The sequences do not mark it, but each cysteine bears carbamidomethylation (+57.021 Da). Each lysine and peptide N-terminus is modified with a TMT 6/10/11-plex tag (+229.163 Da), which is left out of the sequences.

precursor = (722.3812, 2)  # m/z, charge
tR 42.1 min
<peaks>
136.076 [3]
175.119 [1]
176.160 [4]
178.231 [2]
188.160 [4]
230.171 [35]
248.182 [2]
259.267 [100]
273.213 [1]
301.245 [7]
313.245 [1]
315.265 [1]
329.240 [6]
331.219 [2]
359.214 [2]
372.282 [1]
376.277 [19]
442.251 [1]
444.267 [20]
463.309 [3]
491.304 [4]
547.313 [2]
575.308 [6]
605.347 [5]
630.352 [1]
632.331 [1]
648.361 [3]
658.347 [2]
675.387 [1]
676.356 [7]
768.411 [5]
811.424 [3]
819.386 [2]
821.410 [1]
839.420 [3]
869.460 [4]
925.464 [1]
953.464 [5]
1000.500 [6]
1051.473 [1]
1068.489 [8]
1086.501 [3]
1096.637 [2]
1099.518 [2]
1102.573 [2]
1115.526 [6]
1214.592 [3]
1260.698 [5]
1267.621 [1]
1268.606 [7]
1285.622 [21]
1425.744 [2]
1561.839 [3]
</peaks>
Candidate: VDMTYNDK (99%)
Modifications: only the fixed ones
Monoisotopic mass: 1442.7481 Da
Mass error: -0.2 ppm
Intensity explained: 47%
Bonds covered: 7 of 7
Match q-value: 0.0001
Protein's organism: Bacillus subtilis
Order not fixed by the main ion series: none
Peak annotations: 376.277 is y1, 491.304 is y2, 605.347 is y3, 768.411 is y4, 869.460 is y5, 1000.500 is y6, 1115.526 is y7, 329.240 is b1, 444.267 is b2, 575.308 is b3, 676.356 is b4, 839.420 is b5, 953.464 is b6, 1068.489 is b7, 658.347 is b4-H2O, 821.410 is b5-H2O, 1051.473 is b7-NH3, 301.245 is a1, 547.313 is a3, 648.361 is a4, 811.424 is a5, 925.464 is a6, 136.076 is Imm-Y, 230.171 is cleaved tag

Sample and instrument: The sample derives from Bacillus subtilis PY79. Sample conditions: strain: PY79; material: mature spores; extract: high pH reversed-phase peptide fraction; fraction: 3. Digest: trypsin. Acquired on Orbitrap Fusion.